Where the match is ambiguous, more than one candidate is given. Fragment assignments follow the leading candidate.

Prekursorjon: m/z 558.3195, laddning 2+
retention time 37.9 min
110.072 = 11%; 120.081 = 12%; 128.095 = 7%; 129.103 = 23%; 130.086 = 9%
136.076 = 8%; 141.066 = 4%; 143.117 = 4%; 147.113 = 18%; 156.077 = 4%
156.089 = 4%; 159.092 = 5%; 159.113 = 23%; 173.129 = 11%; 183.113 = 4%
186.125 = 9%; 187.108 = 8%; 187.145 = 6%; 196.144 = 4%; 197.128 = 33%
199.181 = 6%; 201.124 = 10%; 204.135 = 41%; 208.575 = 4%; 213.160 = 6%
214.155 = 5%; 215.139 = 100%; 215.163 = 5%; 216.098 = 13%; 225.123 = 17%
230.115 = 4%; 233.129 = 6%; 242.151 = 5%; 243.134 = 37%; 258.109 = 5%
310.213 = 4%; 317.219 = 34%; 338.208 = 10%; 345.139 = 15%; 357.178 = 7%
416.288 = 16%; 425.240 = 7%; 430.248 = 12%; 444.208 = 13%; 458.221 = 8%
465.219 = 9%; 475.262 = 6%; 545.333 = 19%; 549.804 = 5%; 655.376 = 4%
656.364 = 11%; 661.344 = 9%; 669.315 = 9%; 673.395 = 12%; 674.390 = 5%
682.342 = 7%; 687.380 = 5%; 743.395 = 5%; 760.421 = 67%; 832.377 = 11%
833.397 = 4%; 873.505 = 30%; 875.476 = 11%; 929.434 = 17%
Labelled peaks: 129.103 (y1-H2O), 130.086 (y1-NH3), 147.113 (y1), 173.129 (internal-LS-CO), 183.113 (internal-LS-H2O), 186.125 (y2-H2O), 187.108 (y2-NH3), 201.124 (internal-LS), 204.135 (y2), 213.160 (internal-VL), 215.139 (a2), 216.098 (internal-SQ), 225.123 (b2-H2O), 230.115 (internal-QE-CO), 243.134 (b2), 258.109 (internal-QE), 317.219 (y3), 338.208 (b3-H2O), 345.139 (internal-SQE), 357.178 (internal-QEV), 416.288 (y4), 425.240 (b4-H2O), 444.208 (internal-SQEV), 545.333 (y5), 549.804 (prec-NH3^2), 655.376 (y6-H2O), 656.364 (y6-NH3), 673.395 (y6), 682.342 (b6-H2O), 743.395 (y7-NH3), 760.421 (y7), 873.505 (y8)
Best match: ELLSQEVLGK (almost certain, 99%)
Modifications: none | Chemical formula: C49H86N12O17 | Error: +0.9 ppm | Intensity explained: 68% | Cleavages seen: 8 of 9 | Observed mass: 1114.624 Da | Order not fixed by the main ion series: E1-L2

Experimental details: Protein cleavage by trypsin. Instrument used: Q Exactive. Fragmentation used: HCD.